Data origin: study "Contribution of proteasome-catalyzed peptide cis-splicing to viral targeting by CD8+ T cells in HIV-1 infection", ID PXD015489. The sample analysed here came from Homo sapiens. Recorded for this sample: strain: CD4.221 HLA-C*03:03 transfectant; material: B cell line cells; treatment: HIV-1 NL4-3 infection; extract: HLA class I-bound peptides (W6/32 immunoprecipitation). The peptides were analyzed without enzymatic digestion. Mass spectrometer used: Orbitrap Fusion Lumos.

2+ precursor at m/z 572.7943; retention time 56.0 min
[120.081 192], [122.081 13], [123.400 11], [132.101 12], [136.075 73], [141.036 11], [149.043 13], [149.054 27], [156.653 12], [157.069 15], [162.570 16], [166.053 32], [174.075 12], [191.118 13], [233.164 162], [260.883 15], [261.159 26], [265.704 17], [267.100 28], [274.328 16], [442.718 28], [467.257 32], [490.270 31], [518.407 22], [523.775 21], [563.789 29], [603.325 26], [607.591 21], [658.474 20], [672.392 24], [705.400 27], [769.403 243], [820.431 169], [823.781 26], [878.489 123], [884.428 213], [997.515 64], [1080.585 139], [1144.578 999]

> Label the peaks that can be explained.
166.05: y1 +M[Oxidation]
267.10: y2 +T
769.40: y6
884.43: y7 +D
442.72: y7²⁺
997.52: y8 +L
261.16: b2 +FL
603.33: b5 +DAR
878.49: b7 +FK
490.27: b8²⁺ +T
705.40: y6-CH4SO
820.43: y7-CH4SO
233.16: a2
563.79: precursor-H2O²⁺
1144.58: precursor
120.08: immonium F

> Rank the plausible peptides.
1. FLDARFKTM[Oxidation] [99%]

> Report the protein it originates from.
Leucyl-cystinyl aminopeptidase (LNPEP, Q9UIQ6), residues 511 to 519.

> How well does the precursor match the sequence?
The m/z calculates to 572.7946, so the error is -0.5 ppm.

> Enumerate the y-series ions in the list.
y1, y2, y6, y7 and y8.